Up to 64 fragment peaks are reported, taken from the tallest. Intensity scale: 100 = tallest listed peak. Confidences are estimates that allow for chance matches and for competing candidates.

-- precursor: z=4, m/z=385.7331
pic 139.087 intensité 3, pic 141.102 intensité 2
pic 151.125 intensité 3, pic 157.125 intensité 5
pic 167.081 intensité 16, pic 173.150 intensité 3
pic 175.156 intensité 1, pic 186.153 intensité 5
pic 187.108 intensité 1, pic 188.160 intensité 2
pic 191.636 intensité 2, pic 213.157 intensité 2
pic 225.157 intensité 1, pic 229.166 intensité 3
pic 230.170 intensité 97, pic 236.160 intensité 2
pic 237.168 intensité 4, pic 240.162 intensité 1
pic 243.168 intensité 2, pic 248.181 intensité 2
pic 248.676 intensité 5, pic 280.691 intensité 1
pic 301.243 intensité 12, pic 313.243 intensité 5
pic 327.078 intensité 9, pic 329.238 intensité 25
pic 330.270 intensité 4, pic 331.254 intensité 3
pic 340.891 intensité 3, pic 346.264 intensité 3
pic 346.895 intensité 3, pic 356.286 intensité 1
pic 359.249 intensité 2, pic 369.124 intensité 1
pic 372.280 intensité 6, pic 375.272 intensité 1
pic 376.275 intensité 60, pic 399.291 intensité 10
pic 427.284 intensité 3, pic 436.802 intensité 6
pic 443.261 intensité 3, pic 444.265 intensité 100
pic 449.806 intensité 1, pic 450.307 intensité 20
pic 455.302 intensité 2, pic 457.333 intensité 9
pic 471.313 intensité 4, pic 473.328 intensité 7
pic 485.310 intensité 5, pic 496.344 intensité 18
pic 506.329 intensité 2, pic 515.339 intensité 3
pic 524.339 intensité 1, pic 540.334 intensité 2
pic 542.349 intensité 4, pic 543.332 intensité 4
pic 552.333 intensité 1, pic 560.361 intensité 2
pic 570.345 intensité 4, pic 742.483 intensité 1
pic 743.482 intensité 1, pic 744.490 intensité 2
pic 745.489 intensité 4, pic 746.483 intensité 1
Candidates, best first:
  (tmt)-VDVK(tmt)S(ph)PK(tmt)	0.99
Modifications: a TMT 6/10/11-plex tag on the N-terminus, a TMT 6/10/11-plex tag on K4, phosphorylation on S5 and a TMT 6/10/11-plex tag on K7 | Chemical formula: C58[13C]12H122N12[15N]3O20P | Calculated mass: 1538.9042 Da | Error: -0.6 ppm | Intensity explained: 67% | Bonds covered: 5 of 6 | Source protein: Neuroblast differentiation-associated protein AHNAK (AHNAK, Q09666) | Location: 5073-5079 | Taxon: Homo sapiens | Neutral mass: 1538.903 Da | Order not fixed by the main ion series: K4-S5
Assigned peaks:
- y_1, 376.275
- y_2, 473.328
- y_2^2, 237.168
- b_1, 329.238
- b_2, 444.265
- b_3, 543.332
- y_1-17, 359.249
- y_3-98, 542.349
- y_4-98^2, 450.307
- b_5-98^2, 485.310
- a_1, 301.243
- a_3, 515.339
- int. VK(tmt), 457.333
- intact tag, 230.170

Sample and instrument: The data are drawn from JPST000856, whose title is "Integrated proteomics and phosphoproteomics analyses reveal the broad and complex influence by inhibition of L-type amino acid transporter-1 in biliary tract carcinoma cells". The sample analysed here came from Homo sapiens. Recorded for this sample: strain: HuCCT1; material: biliary tract cancer cells; extract: IMAC phosphopeptide enrichment. Digest: trypsin. Mass spectrometer: Q Exactive.